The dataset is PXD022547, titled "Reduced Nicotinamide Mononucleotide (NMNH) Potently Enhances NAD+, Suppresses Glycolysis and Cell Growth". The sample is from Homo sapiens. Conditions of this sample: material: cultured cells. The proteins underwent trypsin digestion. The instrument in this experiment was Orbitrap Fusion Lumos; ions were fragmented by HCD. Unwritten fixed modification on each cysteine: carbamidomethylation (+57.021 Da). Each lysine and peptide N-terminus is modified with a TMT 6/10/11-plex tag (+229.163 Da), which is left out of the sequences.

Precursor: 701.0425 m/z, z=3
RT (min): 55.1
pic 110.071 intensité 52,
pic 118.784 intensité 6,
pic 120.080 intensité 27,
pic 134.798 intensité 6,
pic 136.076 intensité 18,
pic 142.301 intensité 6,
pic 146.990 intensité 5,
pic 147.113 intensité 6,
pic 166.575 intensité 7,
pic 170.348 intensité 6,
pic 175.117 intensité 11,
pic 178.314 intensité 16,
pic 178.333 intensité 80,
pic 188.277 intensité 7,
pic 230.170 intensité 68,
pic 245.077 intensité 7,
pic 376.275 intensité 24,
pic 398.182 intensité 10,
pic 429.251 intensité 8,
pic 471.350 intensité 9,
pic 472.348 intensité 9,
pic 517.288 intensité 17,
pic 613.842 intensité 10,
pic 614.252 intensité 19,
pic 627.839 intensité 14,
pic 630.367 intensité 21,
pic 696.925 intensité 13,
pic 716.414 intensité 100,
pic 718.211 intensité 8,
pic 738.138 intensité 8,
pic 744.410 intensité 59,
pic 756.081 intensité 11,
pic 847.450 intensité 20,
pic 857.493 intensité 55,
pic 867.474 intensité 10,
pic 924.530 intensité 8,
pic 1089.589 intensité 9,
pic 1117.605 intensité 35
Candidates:
#1 ESALNLPYHMPENK: 99%
Modified residues: only the fixed ones; Formula: C88[13C]8H151N21[15N]2O27S; Mass error: -1.1 ppm; Bonds covered: 8 of 13; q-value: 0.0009; Species: Homo sapiens; Neutral mass: 2100.106 Da
Ions assigned:
- 110.07: Imm-H
- 136.08: Imm-Y
- 230.17: intact tag
- 376.28: y1
- 398.18: int PYH
- 517.29: b3
- 627.84: b9^2
- 630.37: b4
- 716.41: y4
- 744.41: b5
- 847.45: y5
- 857.49: b6
- 1117.61: b8